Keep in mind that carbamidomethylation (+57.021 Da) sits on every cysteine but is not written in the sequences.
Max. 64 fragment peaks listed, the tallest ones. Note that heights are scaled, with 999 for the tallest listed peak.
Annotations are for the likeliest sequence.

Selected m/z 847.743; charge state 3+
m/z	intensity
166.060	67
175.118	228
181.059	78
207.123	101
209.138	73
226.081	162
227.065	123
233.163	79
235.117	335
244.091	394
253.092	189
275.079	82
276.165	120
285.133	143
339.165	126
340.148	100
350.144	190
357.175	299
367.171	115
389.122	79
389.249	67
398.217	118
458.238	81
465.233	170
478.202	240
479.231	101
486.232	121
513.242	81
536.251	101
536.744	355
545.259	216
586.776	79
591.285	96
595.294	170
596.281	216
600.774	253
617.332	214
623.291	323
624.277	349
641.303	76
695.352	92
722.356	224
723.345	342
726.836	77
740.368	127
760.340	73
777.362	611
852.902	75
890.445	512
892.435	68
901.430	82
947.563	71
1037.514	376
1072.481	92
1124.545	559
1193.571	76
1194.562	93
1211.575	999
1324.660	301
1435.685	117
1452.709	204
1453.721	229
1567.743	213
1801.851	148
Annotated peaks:
175.12 y1+
276.17 y2+
389.25 y3+
617.33 y5+
777.36 y6+
890.45 y7+
1037.51 y8+
1124.55 y9+
1211.58 y10+
1324.66 y11+
1452.71 y12+
1567.74 y13+
852.90 y14++
1801.85 y15+
901.43 y15++
244.09 b2+
357.18 b3+
641.30 b5+
740.37 b6+
545.26 b9++
760.34 y6-NH3+
1193.57 y10-H2O+
1435.69 y12-NH3+
226.08 b2-H2O+
227.07 b2-NH3+
339.17 b3-H2O+
340.15 b3-NH3+
486.23 b4-H2O+
623.29 b5-H2O+
624.28 b5-NH3+
722.36 b6-H2O+
723.35 b6-NH3+
479.23 b8-NH3++
1072.48 b9-NH3+
536.25 b9-H2O++
536.74 b9-NH3++
600.77 b10-NH3++
207.12 int. PH-CO
235.12 int. PH
253.09 int. HD
275.08 int. CN
285.13 int. FH
350.14 int. PHD
389.12 int. CNN
398.22 int. LFH
478.20 int. PHDQ
513.24 int. DLFH
591.29 int. PHDQL
1453.72 y12+ iso1
Possible sequences:
  QDLFHVPHDQLSSFLCNNLTR 99%
Modifications: only the fixed ones | Share of listed intensity explained: 88% | Bonds covered: 17 of 20 | Protein: Methyltransferase type 12 (Fjoh_0321, A5FN55) | Location: 170-190 | Organism: Flavobacterium johnsoniae | Measured neutral mass: 2540.207 Da | Order not shown by the fragments: Q1-D2, F4-H5

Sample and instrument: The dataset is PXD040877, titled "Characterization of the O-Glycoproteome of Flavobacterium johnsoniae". Biological source: Flavobacterium johnsoniae UW101. Conditions of this sample: strain: UW101; material: soluble fraction; extract: SDS-PAGE gel bands, trypsin digest. The peptides come from proteins digested with trypsin. Instrument: Orbitrap Fusion Lumos.